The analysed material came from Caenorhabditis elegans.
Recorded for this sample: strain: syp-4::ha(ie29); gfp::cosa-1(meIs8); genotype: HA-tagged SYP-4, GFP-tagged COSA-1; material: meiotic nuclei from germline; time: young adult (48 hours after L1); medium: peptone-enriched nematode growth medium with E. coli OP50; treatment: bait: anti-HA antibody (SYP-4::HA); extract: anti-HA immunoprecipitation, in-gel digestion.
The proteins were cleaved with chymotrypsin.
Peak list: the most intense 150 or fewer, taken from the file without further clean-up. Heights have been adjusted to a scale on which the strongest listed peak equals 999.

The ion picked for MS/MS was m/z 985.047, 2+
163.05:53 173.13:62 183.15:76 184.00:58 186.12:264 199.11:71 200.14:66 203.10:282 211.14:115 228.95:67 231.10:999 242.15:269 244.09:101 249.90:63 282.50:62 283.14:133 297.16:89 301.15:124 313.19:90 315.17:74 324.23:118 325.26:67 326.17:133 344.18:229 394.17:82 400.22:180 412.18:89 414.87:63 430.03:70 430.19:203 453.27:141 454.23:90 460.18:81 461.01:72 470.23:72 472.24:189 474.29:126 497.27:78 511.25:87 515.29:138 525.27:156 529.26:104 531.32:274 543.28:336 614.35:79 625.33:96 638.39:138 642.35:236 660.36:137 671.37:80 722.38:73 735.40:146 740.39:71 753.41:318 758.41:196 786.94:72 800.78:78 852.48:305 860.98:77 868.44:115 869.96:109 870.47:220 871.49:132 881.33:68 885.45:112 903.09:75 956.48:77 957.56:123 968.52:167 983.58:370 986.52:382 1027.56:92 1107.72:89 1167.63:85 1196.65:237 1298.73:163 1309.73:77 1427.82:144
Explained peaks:
* 474.29 = y4
* 531.32 = y5 +G
* 660.36 = y6 +E
* 1298.73 = y12
* 231.10 = b2 +TE
* 344.18 = b3 +I
* 472.24 = b4 +Q
* 543.28 = b5 +A
* 671.37 = b6 +K
* 758.41 = b7 +S
* 871.49 = b8 +I
* 1196.65 = b11 +DPL
* 1309.73 = b12 +L
* 869.96 = b16++
* 642.35 = y6-H2O
* 326.17 = b3-H2O
* 454.23 = b4-H2O
* 525.27 = b5-H2O
* 740.39 = b7-H2O
* 968.52 = b9-H2O
* 203.10 = a2
* 515.29 = a5
* 183.15 = internal PL-CO
* 186.12 = internal GK
* 200.14 = internal AK
* 211.14 = internal PL
* 242.15 = internal IQ
* 297.16 = internal EGK-H2O
* 301.15 = internal GKD
* 313.19 = internal IQA
* 315.17 = internal EGK
* 324.23 = internal PLL
* 400.22 = internal GKDV
* 430.19 = internal EGKD
* 453.27 = internal PLLE
* 638.39 = internal PLLEGK
First choice: TEIQAKSIDPLLEGKDVL - 0.99
Chemical formula: C87H149N21O30 | Intensity explained: 58% | Bond coverage: 12 of 17 | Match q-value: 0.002 | From protein: ATP-dependent RNA helicase (B0511.6, O61815) | Position in protein: 92-109 | Organism: Caenorhabditis elegans | Cleavage: one end was not made by the enzyme